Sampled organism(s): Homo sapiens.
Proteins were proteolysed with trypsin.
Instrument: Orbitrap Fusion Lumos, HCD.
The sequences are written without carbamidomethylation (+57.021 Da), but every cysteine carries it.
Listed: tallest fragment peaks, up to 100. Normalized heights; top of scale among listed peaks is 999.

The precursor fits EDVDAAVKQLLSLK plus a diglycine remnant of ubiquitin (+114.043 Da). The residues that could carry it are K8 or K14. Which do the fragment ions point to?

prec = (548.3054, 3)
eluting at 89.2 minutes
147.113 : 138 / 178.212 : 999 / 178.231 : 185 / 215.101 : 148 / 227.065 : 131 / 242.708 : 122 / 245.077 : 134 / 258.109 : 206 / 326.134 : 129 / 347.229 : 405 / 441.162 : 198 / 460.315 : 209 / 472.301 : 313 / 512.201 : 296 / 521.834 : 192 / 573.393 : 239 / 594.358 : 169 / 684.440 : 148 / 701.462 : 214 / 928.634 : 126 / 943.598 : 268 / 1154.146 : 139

Site = K8; peptide = EDVDAAVK(gg)QLLSLK. The modification must be on K8, not on K14, to fit y3 at 347.229, y5 at 573.393 and y6 at 701.462.

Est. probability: 0.99
Labelled peaks: {"y1": 147.113, "y3": 347.229, "y4": 460.315, "y5": 573.393, "y6": 701.462, "y7": 943.598, "y7²⁺": 472.301, "y8²⁺": 521.834, "b2": 245.077, "y6-NH3": 684.440, "b2-H2O": 227.065, "b3-H2O": 326.134, "b4-H2O": 441.162, "b5-H2O": 512.201, "internal DV": 215.101, "internal DAA": 258.109}